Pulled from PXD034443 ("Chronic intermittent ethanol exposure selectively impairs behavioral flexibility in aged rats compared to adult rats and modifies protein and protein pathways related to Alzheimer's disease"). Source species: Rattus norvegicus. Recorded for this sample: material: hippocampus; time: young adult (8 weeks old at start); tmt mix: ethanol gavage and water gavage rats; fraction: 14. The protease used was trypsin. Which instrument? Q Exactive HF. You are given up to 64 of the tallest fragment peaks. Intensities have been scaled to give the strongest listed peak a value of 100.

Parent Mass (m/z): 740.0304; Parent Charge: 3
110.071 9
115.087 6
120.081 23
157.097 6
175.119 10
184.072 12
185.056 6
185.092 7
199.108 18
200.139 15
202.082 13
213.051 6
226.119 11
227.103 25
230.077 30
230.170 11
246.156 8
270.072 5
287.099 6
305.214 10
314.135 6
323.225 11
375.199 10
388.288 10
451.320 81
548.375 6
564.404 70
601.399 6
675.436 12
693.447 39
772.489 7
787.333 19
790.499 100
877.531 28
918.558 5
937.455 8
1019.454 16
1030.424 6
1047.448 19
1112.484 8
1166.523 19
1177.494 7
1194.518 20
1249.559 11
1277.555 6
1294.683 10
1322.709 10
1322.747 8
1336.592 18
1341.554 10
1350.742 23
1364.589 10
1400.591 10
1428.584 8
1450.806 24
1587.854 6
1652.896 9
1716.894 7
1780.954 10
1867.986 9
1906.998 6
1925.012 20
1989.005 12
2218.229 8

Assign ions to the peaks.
[(451.320, "y(1) +K[+304.2071]"), (564.404, "y(2) +L"), (693.447, "y(3) +E"), (790.499, "y(4) +P"), (877.531, "y(5) +S"), (1587.854, "y(10)"), (1716.894, "y(11) +E"), (1989.005, "y(14) +GSQ"), (230.077, "b(2) +ND"), (287.099, "b(3) +G"), (787.333, "b(7)"), (1047.448, "b(9) +PY"), (1194.518, "b(10) +F"), (1341.554, "b(11) +M[+15.9949]"), (1428.584, "b(12) +S"), (675.436, "y(3)-H2O"), (772.489, "y(4)-H2O"), (1652.896, "y(11)-CH4SO"), (1780.954, "y(12)-CH4SO"), (1867.986, "y(13)-CH4SO"), (1925.012, "y(14)-CH4SO"), (213.051, "b(2)-NH3"), (270.072, "b(3)-NH3"), (1030.424, "b(9)-NH3"), (1177.494, "b(10)-NH3"), (1277.555, "b(11)-CH4SO"), (1364.589, "b(12)-CH4SO"), (202.082, "a(2)"), (1019.454, "a(9)"), (1166.523, "a(10)"), (1400.591, "a(12)"), (157.097, "SP-CO internal"), (185.092, "SP internal"), (199.108, "PE-CO internal"), (227.103, "PE internal"), (314.135, "SPE internal"), (120.081, "immonium F"), (305.214, "whole tag")]

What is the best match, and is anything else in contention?
NDGSQERPYFM[+15.9949]SPELK[+304.2071], probability 0.99

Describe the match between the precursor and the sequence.
theoretical_mz=740.0305; error=-0.1 ppm.

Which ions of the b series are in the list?
b2, b3, b7, b9, b10, b11 and b12.